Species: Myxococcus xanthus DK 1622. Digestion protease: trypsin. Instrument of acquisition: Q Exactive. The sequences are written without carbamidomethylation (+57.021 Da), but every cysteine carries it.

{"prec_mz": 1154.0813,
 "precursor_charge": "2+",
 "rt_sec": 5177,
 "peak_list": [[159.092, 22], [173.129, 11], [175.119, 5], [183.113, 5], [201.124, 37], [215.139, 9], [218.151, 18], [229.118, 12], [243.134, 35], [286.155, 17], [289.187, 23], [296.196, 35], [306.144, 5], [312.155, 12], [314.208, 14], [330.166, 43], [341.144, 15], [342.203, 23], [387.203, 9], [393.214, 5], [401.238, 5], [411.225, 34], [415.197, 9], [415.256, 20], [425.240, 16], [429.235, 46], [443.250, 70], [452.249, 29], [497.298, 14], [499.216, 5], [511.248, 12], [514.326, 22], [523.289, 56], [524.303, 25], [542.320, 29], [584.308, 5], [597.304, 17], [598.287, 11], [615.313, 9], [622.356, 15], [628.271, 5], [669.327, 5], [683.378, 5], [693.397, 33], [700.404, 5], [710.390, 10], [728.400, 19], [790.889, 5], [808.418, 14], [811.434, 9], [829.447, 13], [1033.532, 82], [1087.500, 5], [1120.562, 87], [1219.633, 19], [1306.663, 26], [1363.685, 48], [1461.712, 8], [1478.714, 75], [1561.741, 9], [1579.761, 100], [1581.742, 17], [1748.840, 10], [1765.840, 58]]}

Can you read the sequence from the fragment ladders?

For the precursor at m/z 1154.0813 in charge state 2+, the neutral mass is 2306.148 Da.

Reading from the C-terminal end, the y series starts at water plus a proton (19.018):
y2 218.151: +199.133 = a gap that could be A + K
y3 289.187: +71.036 = A
y4 452.249: +163.062 = Y
y5 523.289: +71.040 = A
y6 622.356: +99.067 = V
y7 693.397: +71.041 = A
y8 808.418: +115.021 = D
y10 1033.532: +225.114 = a gap that could be P + Q
y11 1120.562: +87.030 = S
y12 1219.633: +99.071 = V
y13 1306.663: +87.030 = S
y14 1363.685: +57.022 = G
y15 1478.714: +115.029 = D
y16 1579.761: +101.047 = T
y17 1765.840: +186.079 = W
Remaining mass between the last y ion and MH+: 541.32 = an open gap

b series (read from the N-terminus; start 1.007, a proton):
b2 201.124: +200.117 = a gap that could be L/I + S, or T + V
b3 314.208: +113.084 = L/I
b4 443.250: +129.042 = E
b5 542.320: +99.070 = V
b6 728.400: +186.080 = W
b7 829.447: +101.047 = T

That gives [200.117 Da]LEVWTDGSVS[225.114 Da]DAVAYA[199.133 Da]; these steps do not settle the rest. Any L could be I.

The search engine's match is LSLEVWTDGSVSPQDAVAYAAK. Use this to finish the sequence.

Gap 200.117 -> LS (200.116)
Gap 225.114 -> PQ (225.111)
Gap 199.133 -> AK (199.132)
The whole peptide comes to 2306.143 Da, against 2306.148 measured.

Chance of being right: 0.99
Annotated peaks: y2 (218.15); y3 (289.19); y4 (452.25); y5 (523.29); y6 (622.36); y7 (693.40); y8 (808.42); y10 (1033.53); y11 (1120.56); y12 (1219.63); y13 (1306.66); y14 (1363.69); y15 (1478.71); y16 (1579.76); y17 (1765.84); b2 (201.12); b3 (314.21); b4 (443.25); b5 (542.32); b6 (728.40); b7 (829.45); y16-18 (1561.74); b2-18 (183.11); b3-18 (296.20); b4-18 (425.24); b6-18 (710.39); b7-18 (811.43); a2 (173.13); a4 (415.26); a5 (514.33); a6 (700.40); internal LE-28 (215.14); internal EV (229.12); internal LE (243.13); internal VW (286.16); internal AYA (306.14); internal SLE-18 (312.16); internal SLE (330.17); internal PQD (341.14); internal LEV (342.20); internal VWT (387.20); internal EVW (415.20); internal SLEV (429.24); internal PQDAV (511.25); immonium W (159.09)